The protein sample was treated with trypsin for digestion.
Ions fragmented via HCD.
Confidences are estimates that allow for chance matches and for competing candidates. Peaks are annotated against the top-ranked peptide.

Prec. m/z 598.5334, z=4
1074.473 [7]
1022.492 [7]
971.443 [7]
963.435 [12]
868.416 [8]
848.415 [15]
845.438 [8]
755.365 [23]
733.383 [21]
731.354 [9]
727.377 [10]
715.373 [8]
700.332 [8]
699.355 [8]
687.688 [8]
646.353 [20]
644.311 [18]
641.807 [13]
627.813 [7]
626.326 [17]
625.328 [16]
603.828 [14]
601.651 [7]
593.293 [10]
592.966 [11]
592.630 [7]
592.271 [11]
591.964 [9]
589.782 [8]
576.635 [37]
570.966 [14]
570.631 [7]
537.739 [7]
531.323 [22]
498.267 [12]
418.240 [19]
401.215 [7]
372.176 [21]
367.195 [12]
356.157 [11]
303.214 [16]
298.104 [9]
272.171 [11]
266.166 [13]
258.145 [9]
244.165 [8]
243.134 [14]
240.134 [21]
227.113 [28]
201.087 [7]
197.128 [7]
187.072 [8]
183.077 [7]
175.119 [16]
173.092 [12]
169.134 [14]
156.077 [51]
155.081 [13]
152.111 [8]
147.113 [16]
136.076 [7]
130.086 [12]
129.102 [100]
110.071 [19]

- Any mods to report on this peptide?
  Yes. Modification entry: oxidation on M4.

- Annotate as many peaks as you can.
  147.113 (y1); 303.214 (y2); 152.111 (y2++); 418.240 (y3); 531.323 (y4); 266.166 (y4++); 646.353 (y5); 733.383 (y6); 367.195 (y6++); 848.415 (y7); 963.435 (y8); 644.311 (y11++); 201.087 (b2); 129.102 (y1-H2O); 130.086 (y1-NH3); 401.215 (y3-NH3); 715.373 (y6-H2O); 1074.473 (y9-NH3); 537.739 (y9-NH3++); 183.077 (b2-H2O); 298.104 (b3-H2O); 592.271 (b10-H2O++); 641.807 (b11-H2O++); 173.092 (a2)

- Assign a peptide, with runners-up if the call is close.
  EADM[+15.9949]QQKKEPVQDDSDLDRK
Chance of being right: 0.99

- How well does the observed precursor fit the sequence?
  Expected m/z 598.5328; deviation +1.0 ppm.

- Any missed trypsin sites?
  Uncut after K7, K8 and R19; total 3.